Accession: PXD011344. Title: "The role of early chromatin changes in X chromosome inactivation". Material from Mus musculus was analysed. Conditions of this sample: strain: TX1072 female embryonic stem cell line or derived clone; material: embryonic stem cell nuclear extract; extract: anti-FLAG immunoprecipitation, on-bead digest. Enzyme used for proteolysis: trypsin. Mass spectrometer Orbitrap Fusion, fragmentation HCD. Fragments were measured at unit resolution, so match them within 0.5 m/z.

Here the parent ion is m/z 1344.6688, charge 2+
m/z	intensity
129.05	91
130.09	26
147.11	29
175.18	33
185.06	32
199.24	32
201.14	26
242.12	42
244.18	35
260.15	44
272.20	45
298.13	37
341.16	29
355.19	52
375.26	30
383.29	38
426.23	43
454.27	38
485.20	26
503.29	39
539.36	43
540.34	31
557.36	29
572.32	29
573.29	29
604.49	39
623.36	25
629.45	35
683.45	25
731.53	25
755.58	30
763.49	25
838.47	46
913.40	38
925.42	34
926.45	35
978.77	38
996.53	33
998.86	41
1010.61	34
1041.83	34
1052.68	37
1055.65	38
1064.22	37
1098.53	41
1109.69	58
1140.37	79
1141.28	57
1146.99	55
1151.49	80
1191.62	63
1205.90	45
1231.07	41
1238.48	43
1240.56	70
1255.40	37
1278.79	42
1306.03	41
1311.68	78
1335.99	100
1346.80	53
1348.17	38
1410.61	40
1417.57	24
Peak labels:
147.11  y1 +K
260.15  y2 +L
375.26  y3 +D
503.29  y5 +GA
604.49  y6 +T
838.47  y8 +SF
1240.56  y12
1311.68  y13 +A
1410.61  y14 +V
201.14  b2 +SL
272.20  b3 +A
1278.79  b12
129.05  y1-H2O
242.12  y2-H2O
485.20  y5-H2O
244.18  a3
1335.99  precursor-H2O^2+
Putative peptide: SLALADDVDLQHVASVTDSFTGADLK (90%)
Modified residues: none
Elemental formula: C116H186N30O43
Calculated mass: 2687.3290 Da
Matched intensity: 31%
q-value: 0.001
Residues the ladder does not order: S1-L2, L4-H12, S15-D18, S19-F20, G22-A23